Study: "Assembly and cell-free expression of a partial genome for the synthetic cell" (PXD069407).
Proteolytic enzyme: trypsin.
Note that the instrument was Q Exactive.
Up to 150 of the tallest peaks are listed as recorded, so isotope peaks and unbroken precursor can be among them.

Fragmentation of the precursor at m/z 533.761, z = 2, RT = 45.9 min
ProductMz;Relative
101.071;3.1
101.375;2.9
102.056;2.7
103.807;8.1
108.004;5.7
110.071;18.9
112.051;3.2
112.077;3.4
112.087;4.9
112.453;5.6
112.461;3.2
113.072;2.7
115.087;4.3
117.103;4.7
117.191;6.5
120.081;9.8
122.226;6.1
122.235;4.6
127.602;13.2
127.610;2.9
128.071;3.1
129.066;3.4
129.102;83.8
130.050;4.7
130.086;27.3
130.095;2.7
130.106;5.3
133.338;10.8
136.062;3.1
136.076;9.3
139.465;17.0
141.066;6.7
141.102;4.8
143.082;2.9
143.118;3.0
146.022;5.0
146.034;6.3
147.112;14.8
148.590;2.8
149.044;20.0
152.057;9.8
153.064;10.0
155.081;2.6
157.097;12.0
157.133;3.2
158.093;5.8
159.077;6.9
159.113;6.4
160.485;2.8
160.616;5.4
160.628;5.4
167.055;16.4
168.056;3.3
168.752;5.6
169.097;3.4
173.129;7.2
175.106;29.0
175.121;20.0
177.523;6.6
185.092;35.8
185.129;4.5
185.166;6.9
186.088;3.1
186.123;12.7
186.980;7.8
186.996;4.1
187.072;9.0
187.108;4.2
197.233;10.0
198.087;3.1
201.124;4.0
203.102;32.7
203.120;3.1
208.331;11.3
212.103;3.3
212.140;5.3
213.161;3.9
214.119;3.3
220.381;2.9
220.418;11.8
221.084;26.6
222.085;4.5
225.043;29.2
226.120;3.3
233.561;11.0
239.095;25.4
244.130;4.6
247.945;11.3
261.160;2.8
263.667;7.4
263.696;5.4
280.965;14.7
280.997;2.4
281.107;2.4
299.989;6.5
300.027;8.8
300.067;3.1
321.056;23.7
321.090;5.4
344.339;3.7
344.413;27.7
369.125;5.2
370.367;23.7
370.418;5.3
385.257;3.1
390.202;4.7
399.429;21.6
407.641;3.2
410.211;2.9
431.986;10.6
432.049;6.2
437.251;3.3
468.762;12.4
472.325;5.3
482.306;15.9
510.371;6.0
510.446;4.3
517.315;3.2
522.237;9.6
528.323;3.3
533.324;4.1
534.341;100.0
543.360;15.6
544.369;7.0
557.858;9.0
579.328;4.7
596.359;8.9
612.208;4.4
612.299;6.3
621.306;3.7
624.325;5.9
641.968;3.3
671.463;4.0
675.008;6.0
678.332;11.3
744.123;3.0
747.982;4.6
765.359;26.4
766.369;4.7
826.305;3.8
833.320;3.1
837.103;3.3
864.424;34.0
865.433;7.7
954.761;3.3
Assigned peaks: y1 +R at 175.121, y4 +EMS at 522.237, y5 +V at 621.306, y6 +G at 678.332, y7 +S at 765.359, y8 +V at 864.424, b2 +TT at 203.102, y1-17 at 158.093, b2-18 at 185.092, a2 at 175.106, E immonium at 102.056, R-17 immonium at 112.087, y7 isotope at 766.369, y8 isotope at 865.433
Peptide matches: {"TTVSGVEMSR": "good, 90%"}
Modifications: none | Formula: C42H75N13O17S | Monoisotopic mass: 1065.5125 Da | Bonds covered: 6 of 9 | Protein match: Ribosome-binding factor A (rbfA, P0A7G4) | Residues: 36-45 | Neutral mass: 1065.507 Da | Termini: one end was not made by the enzyme | Residues the ladder does not order: E7-S9